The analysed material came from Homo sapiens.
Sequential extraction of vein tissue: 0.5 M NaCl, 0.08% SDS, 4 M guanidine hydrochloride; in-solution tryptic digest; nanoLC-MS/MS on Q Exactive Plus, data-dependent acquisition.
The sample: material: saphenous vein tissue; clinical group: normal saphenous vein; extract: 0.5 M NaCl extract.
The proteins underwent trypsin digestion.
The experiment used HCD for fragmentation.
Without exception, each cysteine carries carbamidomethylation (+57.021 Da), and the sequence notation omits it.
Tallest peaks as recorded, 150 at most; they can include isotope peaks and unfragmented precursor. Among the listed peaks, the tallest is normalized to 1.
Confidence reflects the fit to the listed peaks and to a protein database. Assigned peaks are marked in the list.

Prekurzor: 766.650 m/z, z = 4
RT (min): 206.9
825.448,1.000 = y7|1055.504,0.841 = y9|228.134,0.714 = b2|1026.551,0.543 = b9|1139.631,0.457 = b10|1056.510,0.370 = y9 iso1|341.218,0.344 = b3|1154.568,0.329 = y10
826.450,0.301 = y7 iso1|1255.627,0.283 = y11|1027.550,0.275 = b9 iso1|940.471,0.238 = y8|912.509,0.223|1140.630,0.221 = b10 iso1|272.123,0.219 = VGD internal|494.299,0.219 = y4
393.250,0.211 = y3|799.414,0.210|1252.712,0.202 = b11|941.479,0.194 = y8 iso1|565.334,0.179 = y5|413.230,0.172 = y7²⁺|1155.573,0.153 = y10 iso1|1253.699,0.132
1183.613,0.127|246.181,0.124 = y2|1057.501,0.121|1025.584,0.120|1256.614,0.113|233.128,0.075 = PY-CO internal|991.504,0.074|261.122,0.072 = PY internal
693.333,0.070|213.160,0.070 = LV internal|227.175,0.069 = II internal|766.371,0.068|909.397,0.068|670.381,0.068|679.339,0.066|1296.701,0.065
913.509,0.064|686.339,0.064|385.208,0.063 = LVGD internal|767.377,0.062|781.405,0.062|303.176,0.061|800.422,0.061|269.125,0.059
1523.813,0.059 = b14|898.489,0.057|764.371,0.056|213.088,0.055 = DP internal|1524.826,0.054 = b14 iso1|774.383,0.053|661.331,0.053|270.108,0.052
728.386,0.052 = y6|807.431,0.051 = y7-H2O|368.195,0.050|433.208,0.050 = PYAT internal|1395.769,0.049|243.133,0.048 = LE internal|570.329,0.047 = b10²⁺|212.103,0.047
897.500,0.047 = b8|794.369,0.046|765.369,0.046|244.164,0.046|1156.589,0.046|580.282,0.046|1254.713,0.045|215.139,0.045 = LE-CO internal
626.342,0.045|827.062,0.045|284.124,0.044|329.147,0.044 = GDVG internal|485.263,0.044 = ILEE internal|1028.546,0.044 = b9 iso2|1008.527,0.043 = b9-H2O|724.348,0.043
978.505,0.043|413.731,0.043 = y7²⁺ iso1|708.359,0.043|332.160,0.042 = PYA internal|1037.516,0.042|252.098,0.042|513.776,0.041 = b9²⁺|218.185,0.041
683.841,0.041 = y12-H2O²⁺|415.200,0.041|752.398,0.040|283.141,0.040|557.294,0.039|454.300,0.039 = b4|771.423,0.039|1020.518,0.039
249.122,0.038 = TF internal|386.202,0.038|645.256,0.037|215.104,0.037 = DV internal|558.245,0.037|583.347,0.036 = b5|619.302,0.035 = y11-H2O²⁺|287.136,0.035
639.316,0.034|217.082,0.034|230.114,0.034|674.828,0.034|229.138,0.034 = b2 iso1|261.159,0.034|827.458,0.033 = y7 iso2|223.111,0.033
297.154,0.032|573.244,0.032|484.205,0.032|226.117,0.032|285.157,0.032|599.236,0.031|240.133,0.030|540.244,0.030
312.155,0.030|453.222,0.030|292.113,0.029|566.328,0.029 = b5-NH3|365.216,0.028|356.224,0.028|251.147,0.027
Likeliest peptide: NIILEEGKEILVGDVGQ[+0.9840]TVDDPYATFVK (90%); or NIILEEGKEILVGDVGQTVDDPYATFVK with an M+1 precursor (10%)
Modified residues: deamidation on Q17; Formula: C138H219N31O47; Cleavages seen: 19 of 27; Residues the ladder does not order: N1-I2, E6-K8, V12-D14, V15-Q17, V27-K28